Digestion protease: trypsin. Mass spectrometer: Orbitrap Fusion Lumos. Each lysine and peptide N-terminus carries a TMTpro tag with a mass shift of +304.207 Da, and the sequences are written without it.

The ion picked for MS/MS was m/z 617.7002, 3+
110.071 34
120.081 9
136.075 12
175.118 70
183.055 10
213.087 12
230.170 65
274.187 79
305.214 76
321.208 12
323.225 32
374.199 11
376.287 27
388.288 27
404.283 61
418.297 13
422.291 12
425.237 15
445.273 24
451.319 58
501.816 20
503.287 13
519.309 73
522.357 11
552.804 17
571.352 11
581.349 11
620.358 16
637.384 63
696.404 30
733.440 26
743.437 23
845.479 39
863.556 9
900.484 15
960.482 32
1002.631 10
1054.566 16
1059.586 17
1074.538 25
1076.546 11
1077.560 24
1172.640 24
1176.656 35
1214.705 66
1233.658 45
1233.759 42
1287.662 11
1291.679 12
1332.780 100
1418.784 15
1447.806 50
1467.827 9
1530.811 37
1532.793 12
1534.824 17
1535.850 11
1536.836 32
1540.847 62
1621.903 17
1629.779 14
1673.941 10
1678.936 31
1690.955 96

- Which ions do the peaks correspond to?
  451.319 = y1 +K, 637.384 = y3 +GE, 425.237 = y5++ +PD, 503.287 = y6++ +R, 1332.780 = y9 +TLI, 1447.806 = y10 +N(+0.98), 404.283 = b1 +V, 519.309 = b2 +N(+0.98), 620.358 = b3 +T, 733.440 = b4 +L, 1002.631 = b6 +IR, 501.816 = b6++, 1214.705 = b8 +PD, 376.287 = a1, 305.214 = whole tag

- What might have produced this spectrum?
  1. VN(+0.98)TLIRPDGEK [99%]

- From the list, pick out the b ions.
  b1, b2, b3, b4, b6 and b8.

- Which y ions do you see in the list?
  y1, y3, y5, y6, y9 and y10.

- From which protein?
  Large ribosomal subunit protein uL23 (Rpl23a, P62751), residues 124 to 134.

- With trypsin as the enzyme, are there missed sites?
  Zero.